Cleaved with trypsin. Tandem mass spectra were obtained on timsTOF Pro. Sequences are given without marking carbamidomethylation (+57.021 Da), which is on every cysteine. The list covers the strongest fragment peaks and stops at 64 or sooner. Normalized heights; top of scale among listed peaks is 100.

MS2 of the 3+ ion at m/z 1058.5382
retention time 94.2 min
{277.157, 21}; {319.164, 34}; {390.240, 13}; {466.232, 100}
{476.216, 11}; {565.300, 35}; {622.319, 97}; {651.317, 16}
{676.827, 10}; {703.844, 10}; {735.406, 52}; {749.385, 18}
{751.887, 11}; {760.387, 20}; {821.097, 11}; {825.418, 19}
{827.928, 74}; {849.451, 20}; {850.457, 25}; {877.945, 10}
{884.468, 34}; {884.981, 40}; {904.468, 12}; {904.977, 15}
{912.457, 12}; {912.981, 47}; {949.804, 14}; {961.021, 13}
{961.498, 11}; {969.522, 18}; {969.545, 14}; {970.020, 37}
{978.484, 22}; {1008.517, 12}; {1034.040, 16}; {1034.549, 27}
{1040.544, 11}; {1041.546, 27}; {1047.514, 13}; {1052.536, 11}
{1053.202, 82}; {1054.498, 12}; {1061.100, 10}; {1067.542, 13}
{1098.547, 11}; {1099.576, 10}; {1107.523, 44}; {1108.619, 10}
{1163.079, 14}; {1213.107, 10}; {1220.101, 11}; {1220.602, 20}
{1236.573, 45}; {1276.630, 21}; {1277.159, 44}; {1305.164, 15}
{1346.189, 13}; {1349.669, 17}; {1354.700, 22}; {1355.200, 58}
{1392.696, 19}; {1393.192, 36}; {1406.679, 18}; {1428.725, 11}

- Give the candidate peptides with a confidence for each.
  - YLISNSAYKPFLQELGLEEENLGVFDGK (99%)

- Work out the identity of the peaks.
  466.23 (y4), 622.32 (y6), 827.93 (b14^2), 1355.20 (b24^2 isotope), 735.41 (y7), 912.98 (b16^2), 1236.57 (y11), 1107.52 (y10), 970.02 (b17^2 isotope), 1393.19 (y25^2 isotope), 565.30 (y5), 884.47 (b15^2), 319.16 (y3), 1034.55 (b18^2 isotope), 978.48 (y9), 1354.70 (b24^2), 277.16 (b2), 1276.63 (b22^2), 760.39 (y14^2), 1220.60 (b21^2 isotope), 849.45 (y8), 1392.70 (y25^2), 969.52 (b17^2), 1406.68 (y13), 749.39 (b7), 1349.67 (y12), 1034.04 (b18^2), 904.98 (b16-NH3^2 isotope), 1305.16 (b23^2), 1163.08 (b20^2), 1067.54 (y19^2), 390.24 (b3), 961.02 (b17-NH3^2), 1346.19 (b24-NH3^2), 904.47 (b16-NH3^2), 912.46 (b8), 1040.54 (b9), 1052.54 (precursor-H2O^3), 1098.55 (b19^2), 1220.10 (b21^2), 751.89 (y14-NH3^2), 1213.11 (y21^2), 703.84 (y13^2)

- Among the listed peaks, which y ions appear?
  y3, y4, y5, y6, y7, y8, y9, y10, y11, y12, y13, y14, y19, y21 and y25.

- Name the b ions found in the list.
  b2, b3, b7, b8, b9, b14, b15, b16, b17, b18, b19, b20, b21, b22, b23 and b24.

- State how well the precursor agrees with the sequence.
  The mass error is -1.3 ppm, as the calculated m/z is 1058.5396.

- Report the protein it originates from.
  Aldehyde dehydrogenase domain-containing protein (EDS130_LOCUS41485, A0A815RWS8, Adineta ricciae), residues 33 to 60; the same sequence is also encoded elsewhere (other genes: 3).